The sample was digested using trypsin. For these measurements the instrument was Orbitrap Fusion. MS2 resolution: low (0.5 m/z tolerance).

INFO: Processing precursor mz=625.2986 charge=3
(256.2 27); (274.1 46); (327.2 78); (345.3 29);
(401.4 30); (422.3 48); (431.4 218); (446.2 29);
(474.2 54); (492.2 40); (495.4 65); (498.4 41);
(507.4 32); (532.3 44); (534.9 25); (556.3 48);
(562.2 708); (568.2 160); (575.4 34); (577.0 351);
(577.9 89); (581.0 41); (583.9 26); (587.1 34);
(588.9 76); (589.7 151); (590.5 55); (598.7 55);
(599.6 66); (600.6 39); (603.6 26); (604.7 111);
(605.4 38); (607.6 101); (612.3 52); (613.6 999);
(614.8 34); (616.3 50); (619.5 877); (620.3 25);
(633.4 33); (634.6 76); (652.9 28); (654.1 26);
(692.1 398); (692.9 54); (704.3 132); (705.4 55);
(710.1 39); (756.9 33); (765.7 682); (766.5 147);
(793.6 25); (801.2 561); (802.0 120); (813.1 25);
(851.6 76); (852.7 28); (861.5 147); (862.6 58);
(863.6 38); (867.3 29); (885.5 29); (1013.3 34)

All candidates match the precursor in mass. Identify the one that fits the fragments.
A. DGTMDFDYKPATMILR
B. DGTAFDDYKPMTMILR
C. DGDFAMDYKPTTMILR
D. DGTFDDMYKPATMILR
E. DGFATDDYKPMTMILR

B fits best. A count of matched b and y ions gives 9 for A, 20 for B, 7 for C, 9 for D and 16 for E.

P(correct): 0.99
Fragment ions: b3 274.1; b4 345.3; y3 401.4; y7(2+) 431.4; b5-18 474.2; b5 492.2; y8(2+) 495.4; y4 532.3; y14(3+) or y9-18(2+) 568.2; y9(2+) 577.0; precursor-18(3+) 619.5; y5 633.4; y10(2+) 634.6; y11(2+) 692.1; b7-18 704.3; b7-18 iso1 705.4; y12(2+) 765.7; y13(2+) 801.2; y14(2+) 851.6; y7 861.5; y7 iso1 862.6; b9 1013.3